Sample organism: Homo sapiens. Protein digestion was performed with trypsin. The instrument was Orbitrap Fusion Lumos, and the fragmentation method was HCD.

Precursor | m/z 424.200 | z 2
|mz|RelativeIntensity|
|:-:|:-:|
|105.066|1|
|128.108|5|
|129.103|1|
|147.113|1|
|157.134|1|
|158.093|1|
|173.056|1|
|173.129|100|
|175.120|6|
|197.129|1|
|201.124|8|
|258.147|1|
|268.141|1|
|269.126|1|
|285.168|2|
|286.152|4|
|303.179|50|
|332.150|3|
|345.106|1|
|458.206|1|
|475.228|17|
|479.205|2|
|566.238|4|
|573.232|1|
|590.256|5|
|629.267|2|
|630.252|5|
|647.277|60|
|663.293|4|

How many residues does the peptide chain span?
Peptide length = 8 residues.

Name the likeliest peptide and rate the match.
SIGDGDQR
Confidence: very high

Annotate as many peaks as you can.
158.093 = y1-17, 173.056 = internal GD, 173.129 = a2, 175.120 = y1, 201.124 = b2, 258.147 = b3, 285.168 = y2-18, 286.152 = y2-17, 303.179 = y2, 345.106 = internal GDGD, 458.206 = y4-17, 475.228 = y4, 573.232 = y5-17, 590.256 = y5, 629.267 = y6-18, 630.252 = y6-17, 647.277 = y6

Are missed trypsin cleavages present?
No missed cleavages.

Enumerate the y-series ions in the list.
y1, y2, y4, y5 and y6.

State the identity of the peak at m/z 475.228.
The signal at m/z 475.228 corresponds to y4, namely the last 4 residues (GDQR), charge 1+.

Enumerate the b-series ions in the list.
b2 and b3.